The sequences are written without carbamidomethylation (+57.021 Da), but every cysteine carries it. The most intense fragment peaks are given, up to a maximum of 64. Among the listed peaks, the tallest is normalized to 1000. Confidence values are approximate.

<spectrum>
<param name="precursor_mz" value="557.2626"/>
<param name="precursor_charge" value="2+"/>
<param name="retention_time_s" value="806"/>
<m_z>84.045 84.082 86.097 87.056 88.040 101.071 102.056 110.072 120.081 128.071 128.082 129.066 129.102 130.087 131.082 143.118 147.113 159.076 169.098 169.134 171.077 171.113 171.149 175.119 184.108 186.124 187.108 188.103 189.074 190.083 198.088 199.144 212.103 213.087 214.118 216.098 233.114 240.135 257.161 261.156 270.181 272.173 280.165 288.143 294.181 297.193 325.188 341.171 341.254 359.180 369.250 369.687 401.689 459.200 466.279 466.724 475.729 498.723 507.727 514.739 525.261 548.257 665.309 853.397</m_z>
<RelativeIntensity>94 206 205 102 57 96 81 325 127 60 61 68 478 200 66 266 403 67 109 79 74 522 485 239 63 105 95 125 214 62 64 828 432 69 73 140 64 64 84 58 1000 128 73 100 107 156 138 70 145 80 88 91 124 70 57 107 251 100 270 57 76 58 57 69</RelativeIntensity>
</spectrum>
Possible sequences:
* VPDHSM[Oxidation]HFK | 0.99
Mods: oxidation on M6
Molecular formula: C49H72N14O14S
Calculated mass: 1112.5073 Da
Precursor mass error: +3.0 ppm
Explained intensity: 30%
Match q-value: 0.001
Taxon: Caenorhabditis elegans
Neutral mass: 1112.511 Da
Residues the ladder does not order: S5-H7
Explained peaks: y1 (147.11) | y2 (294.18) | y5 (665.31) | y6 2+ (401.69) | y7 2+ (459.20) | y8 2+ (507.73) | y1-H2O (129.10) | y1-NH3 (130.09) | y6-CH4SO 2+ (369.69) | y7-CH4SO (853.40) | y8-CH4SO 2+ (475.73) | y8-H2O 2+ (498.72) | a2 (169.13) | p-CH4SO 2+ (525.26) | p-H2O 2+ (548.26) | imm K-NH3 (84.08) | imm D (88.04) | imm H (110.07) | imm F (120.08)

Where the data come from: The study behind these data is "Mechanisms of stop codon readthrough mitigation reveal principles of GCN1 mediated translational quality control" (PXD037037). The study's record names Caenorhabditis elegans and Homo sapiens. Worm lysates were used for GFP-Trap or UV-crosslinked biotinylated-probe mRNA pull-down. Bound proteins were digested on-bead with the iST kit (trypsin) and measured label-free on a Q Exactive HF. Enzyme: trypsin. MS2 spectra: HCD, acquired on Q Exactive HF.